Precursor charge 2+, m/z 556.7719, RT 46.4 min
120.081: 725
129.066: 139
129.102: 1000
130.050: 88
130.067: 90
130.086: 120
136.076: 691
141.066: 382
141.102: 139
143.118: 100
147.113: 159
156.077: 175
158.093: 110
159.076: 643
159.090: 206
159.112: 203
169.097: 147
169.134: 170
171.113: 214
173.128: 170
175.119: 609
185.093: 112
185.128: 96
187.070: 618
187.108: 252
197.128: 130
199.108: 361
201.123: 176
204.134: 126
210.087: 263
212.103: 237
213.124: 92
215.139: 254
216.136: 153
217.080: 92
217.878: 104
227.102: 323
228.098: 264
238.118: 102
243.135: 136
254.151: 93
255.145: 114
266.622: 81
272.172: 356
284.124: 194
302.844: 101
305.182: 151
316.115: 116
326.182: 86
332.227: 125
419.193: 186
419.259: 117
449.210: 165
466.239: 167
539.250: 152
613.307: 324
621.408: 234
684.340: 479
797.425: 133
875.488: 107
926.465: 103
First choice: GEELAFYQR 0.99
Theoretical neutral mass: 1111.5298 Da
Explained intensity: 35%
Bond coverage: 6 of 8
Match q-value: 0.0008
Observed mass: 1111.529 Da
Matched peaks: 120.081 [Imm-F], 136.076 [Imm-Y], 159.076 [a2], 187.070 [b2], 175.119 [y1], 684.340 [y5], 613.307 [y4], 466.239 [y3], 449.210 [y3-17], 797.425 [y6], 316.115 [b3], 158.093 [y1-17], 926.465 [y7]

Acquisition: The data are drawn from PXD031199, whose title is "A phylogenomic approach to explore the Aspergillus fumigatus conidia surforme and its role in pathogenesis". Recorded for this sample: material: conidial surface peptides (trypsin shaving); medium: potato dextrose agar. The peptides result from digestion with trypsin. The mass spectrometer was Q Exactive HF.